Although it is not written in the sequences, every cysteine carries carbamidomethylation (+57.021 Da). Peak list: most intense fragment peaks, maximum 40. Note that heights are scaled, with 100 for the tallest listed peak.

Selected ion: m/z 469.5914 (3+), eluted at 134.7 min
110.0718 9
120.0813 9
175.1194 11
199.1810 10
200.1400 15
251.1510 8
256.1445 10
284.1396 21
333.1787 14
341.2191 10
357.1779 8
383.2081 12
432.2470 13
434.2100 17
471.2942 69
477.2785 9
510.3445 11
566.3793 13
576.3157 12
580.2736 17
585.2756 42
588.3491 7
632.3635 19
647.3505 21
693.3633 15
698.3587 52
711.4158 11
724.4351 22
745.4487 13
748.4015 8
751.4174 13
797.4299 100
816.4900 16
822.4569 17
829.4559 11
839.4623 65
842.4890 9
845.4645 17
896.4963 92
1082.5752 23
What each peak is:
y(1)+ +R	175.12
y(5)+	585.28
y(6)+ +L	698.36
y(7)+ +V	797.43
y(8)+ +V	896.50
y(9)+ +W	1082.58
y(5)-H2O++	284.14
a(2)+	200.14
int(PWV)	383.21
Imm-H	110.07
Candidates, best first:
- NIPWVVLGHSER, high, 99%
Monoisotopic mass: 1405.7466 Da
Matched intensity: 43%
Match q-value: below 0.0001
From protein: Triosephosphate isomerase (BN1205_022030, B6KK36)

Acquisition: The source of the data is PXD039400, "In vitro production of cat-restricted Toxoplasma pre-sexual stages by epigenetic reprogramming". Species listed for the study: Homo sapiens and Toxoplasma gondii RH. Experimental condition: strain: RH AP2XII-1 mAID / AP2XI-2 mAID; material: infected human foreskin fibroblast cells; genotype: AP2XII-1 and AP2XI-2 conditional double knockdown (auxin-inducible degron); treatment: indole-3-acetic acid (AP2 depletion); time: 48 h; medium: DMEM with 10% fetal bovine serum. Protease used: trypsin. The mass spectrometer was Q Exactive HF.